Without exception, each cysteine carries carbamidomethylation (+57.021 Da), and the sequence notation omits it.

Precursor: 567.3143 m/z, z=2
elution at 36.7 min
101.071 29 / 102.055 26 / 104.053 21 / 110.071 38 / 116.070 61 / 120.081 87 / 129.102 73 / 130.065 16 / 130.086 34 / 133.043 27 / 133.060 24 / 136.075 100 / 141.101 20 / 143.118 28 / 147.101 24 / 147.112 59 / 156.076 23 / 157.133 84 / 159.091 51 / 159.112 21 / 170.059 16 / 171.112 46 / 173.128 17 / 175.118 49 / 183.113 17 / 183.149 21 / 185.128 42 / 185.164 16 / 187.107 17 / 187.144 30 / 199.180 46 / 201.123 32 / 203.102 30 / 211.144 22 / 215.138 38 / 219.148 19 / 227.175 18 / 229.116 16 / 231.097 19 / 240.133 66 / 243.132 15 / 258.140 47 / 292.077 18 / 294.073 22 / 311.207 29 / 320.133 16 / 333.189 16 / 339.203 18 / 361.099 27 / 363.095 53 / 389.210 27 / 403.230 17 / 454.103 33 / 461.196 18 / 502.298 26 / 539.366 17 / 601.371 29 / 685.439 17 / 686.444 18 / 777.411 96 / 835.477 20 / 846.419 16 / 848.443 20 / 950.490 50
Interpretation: LGSVPFSELGK
Confidence: 0.90
Modified residues: none
Monoisotopic mass: 1132.6128 Da
Mass error: +1.1 ppm
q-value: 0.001
Order not shown by the fragments: L1-G2, S3-V4, P5-G10
What each peak is: 102.06 -> E immonium; 120.08 -> F immonium; 129.10 -> y1-H2O; 130.09 -> y1-NH3; 143.12 -> a2; 147.11 -> y1; 171.11 -> b2; 187.11 -> y2-NH3; 240.13 -> b3-H2O; 339.20 -> b4-H2O; 389.21 -> y7++; 777.41 -> y7

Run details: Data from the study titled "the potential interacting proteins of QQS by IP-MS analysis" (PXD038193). The origin of the sample is Arabidopsis thaliana. The sample: material: anthers; time: flower stage 12-15; genotype: QQS overexpression (35S:QQS-GFP); extract: anti-GFP immunoprecipitation. Cleaved with trypsin. MS2 spectra: HCD, acquired on LTQ.